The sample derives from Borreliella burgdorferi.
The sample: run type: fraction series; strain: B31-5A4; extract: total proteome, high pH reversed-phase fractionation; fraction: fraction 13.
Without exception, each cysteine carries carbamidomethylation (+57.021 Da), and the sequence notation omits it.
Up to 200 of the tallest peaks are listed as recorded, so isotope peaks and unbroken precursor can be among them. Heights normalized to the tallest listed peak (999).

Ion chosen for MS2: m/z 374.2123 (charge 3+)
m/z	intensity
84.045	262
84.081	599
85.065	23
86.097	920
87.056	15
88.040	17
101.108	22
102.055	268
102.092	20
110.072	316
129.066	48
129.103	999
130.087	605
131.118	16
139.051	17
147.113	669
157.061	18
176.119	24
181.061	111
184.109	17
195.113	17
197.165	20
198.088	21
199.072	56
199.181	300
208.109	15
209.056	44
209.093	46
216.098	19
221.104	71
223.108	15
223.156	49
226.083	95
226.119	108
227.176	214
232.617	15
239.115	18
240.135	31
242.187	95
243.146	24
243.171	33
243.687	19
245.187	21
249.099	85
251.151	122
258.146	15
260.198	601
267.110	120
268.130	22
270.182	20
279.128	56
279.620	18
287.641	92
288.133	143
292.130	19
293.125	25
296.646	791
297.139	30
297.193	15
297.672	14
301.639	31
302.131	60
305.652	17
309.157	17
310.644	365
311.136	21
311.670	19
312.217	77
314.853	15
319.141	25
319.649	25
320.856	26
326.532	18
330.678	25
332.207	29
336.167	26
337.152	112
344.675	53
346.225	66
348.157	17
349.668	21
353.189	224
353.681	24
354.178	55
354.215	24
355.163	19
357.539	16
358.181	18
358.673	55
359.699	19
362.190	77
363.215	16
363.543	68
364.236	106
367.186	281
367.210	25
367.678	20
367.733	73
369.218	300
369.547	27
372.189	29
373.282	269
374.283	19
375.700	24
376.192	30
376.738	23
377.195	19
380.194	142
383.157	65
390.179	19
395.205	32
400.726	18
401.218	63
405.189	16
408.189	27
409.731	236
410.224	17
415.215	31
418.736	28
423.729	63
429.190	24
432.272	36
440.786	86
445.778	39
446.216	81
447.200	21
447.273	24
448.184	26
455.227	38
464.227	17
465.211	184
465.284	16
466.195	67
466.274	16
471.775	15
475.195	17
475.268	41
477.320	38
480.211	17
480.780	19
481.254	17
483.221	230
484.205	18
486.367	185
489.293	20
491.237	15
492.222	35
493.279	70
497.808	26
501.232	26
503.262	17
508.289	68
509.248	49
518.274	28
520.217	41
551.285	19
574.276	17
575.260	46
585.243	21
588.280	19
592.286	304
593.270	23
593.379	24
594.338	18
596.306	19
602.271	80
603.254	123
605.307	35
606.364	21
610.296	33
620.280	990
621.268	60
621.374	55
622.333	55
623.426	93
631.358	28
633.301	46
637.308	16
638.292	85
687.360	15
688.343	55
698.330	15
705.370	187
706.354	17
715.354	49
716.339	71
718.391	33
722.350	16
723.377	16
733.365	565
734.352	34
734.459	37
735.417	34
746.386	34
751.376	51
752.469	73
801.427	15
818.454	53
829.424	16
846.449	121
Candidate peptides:
- [Acetyl]-LTFSELQLK, probability 95%
Molecular formula: C52H85N11O16
Calculated monoisotopic mass: 1119.6176 Da
Error: -2.2 ppm
Intensity explained: 40%
Observed mass: 1119.615 Da
Order taken from the database: L1-S4
Marked peaks:
84.045 → immonium E-H2O
84.081 → immonium K-NH3
86.097 → immonium L/I
101.108 → immonium K
102.055 → immonium E
129.103 → y1-H2O
130.087 → y1-NH3
147.113 → y1
242.187 → y2-H2O
243.171 → y2-NH3
260.198 → y2
423.729 → y7-H2O²⁺
491.237 → b4
602.271 → b5-H2O
620.280 → b5
715.354 → b6-H2O
733.365 → b6
846.449 → y7-H2O